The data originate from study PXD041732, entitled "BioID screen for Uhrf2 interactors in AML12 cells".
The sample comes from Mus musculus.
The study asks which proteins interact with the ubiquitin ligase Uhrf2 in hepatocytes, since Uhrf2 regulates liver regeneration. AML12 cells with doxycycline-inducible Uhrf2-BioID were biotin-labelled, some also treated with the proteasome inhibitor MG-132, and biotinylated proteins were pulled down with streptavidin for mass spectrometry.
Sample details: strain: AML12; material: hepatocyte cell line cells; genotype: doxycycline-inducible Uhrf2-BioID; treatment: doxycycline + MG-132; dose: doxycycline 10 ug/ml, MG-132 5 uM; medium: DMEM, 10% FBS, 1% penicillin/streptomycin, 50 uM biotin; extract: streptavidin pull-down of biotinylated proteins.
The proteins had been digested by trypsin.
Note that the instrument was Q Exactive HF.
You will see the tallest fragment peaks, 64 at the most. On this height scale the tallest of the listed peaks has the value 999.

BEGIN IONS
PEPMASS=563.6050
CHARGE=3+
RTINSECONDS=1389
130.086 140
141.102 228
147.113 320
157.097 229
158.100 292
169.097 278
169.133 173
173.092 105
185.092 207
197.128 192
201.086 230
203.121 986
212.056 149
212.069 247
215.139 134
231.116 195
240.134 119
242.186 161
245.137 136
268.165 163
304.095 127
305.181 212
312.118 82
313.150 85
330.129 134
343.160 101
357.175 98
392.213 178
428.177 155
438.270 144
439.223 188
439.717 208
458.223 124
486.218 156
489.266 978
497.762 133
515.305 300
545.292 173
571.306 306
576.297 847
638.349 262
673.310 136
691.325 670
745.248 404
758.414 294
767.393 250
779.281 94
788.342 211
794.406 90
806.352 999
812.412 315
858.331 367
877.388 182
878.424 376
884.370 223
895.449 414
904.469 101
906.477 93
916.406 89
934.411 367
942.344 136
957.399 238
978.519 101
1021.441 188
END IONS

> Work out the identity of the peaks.
y1 147.113
y3 305.181
y4 392.213
y5 489.266
y5++ 245.137
y6 576.297
y7 691.325
y8 806.352
y9 877.388
y10 934.411
y11 1021.441
b2 242.186
b5 571.306
b8 812.412
y1-NH3 130.086
y7-H2O 673.310
y8-H2O 788.342
y10-H2O 916.406
b8-H2O 794.406
internal PS-CO 157.097
internal AE-CO 173.092
internal PS 185.092
internal AE 201.086
internal AEE-H2O 312.118
internal PSGA 313.150
internal AEE 330.129
internal PSGT 343.160
internal PSGAD 428.177
internal KAEE 458.223

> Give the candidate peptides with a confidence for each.
1. LKAEEPSGADDSPSGTK (99%)

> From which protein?
Zinc finger CCCH domain-containing protein 11A (Zc3h11a, Q6NZF1), residues 356 to 372.

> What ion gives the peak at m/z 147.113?
Identity of m/z 147.113: y1 - the last residue (K), charge 1+.